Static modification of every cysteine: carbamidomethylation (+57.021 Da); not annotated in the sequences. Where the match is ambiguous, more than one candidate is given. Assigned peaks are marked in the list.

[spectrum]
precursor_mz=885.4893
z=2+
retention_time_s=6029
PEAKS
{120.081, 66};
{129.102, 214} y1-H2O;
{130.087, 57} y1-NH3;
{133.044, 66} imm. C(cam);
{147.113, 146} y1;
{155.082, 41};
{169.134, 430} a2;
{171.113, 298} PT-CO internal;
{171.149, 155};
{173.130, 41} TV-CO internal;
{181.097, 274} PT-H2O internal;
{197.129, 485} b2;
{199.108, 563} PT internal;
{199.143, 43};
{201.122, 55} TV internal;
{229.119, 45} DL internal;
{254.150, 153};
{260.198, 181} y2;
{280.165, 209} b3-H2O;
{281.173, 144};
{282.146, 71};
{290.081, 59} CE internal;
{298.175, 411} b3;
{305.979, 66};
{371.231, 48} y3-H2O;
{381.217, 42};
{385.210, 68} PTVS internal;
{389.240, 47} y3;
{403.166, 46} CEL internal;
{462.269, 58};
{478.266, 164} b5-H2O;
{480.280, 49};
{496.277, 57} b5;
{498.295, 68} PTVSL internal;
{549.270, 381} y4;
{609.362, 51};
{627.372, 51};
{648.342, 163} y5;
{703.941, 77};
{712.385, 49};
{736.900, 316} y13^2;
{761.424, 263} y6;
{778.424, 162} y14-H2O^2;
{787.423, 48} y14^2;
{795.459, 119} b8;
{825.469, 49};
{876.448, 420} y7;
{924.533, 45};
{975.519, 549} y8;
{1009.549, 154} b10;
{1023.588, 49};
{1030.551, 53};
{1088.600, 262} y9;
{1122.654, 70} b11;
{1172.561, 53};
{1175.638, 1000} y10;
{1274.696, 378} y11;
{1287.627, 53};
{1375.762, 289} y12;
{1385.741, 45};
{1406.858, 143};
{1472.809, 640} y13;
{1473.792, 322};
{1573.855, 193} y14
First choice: VPTPTVSLVDLVCELK
Match confidence: 0.99
Elemental formula: C79H136N18O25S; Bond coverage: 14 of 15; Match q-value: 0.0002; Order not fixed by the main ion series: V1-P2

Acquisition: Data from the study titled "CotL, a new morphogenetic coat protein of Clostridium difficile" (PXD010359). Sample from Clostridioides difficile 630. Proteins were digested with trypsin. The mass spectrometer used was Q Exactive HF, with HCD as the fragmentation method.